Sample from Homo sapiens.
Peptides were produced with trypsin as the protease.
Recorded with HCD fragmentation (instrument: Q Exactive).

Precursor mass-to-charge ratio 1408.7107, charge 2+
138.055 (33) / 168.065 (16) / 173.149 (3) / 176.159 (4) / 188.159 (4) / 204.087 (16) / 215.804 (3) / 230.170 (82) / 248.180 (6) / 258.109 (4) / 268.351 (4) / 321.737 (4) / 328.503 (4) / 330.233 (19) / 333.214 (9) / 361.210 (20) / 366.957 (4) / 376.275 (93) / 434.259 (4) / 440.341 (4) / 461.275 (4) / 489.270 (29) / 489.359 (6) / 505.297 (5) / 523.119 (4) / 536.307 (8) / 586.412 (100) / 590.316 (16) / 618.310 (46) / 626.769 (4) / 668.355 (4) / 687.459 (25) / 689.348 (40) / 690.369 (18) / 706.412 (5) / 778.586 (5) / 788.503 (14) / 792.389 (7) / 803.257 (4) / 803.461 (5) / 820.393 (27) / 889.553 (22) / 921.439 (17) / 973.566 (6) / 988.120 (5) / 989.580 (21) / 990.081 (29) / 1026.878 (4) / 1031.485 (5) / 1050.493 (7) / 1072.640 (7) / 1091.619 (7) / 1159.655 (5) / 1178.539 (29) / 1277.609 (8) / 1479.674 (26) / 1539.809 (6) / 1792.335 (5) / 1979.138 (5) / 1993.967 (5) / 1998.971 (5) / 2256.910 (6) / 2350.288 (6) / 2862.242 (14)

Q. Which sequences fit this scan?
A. [TMT6plex]-MQEAMTQEVSDVFSDTTTPIK[TMT6plex]
Confidence: high
Not ruled out: none in contention

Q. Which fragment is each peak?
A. y1 = 376.275, y2 = 489.359, y3 = 586.412, y4 = 687.459, y5 = 788.503, y6 = 889.553, y8 = 1091.619, y12 = 1539.809, b1 = 361.210, b2 = 489.270, b3 = 618.310, b4 = 689.348, b5 = 820.393, b6 = 921.439, b8 = 1178.539, b9 = 1277.609, b11 = 1479.674, b7-H2O = 1031.485, a1 = 333.214, a2 = 461.275, a3 = 590.316, a5 = 792.389, int. QE = 258.109, tag ion = 230.170

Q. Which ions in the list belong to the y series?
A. y1, y2, y3, y4, y5, y6, y8 and y12.

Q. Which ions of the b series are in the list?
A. b1, b2, b3, b4, b5, b6, b8, b9 and b11.

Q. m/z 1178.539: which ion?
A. m/z 1178.539 is due to b8, that is, the first 8 residues (MQEAMTQE), charge 1+.